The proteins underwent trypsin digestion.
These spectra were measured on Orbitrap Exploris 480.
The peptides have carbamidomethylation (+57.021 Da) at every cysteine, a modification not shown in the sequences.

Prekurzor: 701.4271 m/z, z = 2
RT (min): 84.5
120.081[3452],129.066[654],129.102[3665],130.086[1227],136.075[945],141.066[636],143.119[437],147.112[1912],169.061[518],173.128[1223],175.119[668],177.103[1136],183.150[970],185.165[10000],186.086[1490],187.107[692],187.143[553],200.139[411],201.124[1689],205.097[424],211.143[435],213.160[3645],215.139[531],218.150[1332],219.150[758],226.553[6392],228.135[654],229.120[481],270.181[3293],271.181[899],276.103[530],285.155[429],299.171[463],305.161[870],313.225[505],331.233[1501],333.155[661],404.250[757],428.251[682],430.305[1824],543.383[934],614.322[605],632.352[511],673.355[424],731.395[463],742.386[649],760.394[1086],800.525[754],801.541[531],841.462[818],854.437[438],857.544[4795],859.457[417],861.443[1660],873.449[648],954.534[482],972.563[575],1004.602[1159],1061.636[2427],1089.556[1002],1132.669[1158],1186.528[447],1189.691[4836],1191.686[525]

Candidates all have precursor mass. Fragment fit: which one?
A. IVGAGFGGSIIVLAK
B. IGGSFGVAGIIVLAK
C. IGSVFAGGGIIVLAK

Answer A: IVGAGFGGSIIVLAK. Matched b and y ions: 15 for A, 8 for B and 8 for C.

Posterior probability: 99%
Labelled peaks:
147.112 → y1
218.150 → y2
331.233 → y3
430.305 → y4
543.383 → y5
800.525 → y8
857.544 → y9
1004.602 → y10
1061.636 → y11
1132.669 → y12
1189.691 → y13
213.160 → b2
270.181 → b3
859.457 → b10
972.563 → b11
129.102 → y1-H2O
130.086 → y1-NH3
200.139 → y2-H2O
201.124 → y2-NH3
313.225 → y3-H2O
841.462 → b10-H2O
954.534 → b11-H2O
185.165 → a2
129.066 → int. GA
177.103 → int. GF-CO
186.086 → int. GAG
205.097 → int. GF
228.135 → int. VGA
285.155 → int. VGAG
333.155 → int. GAGF
120.081 → Imm-F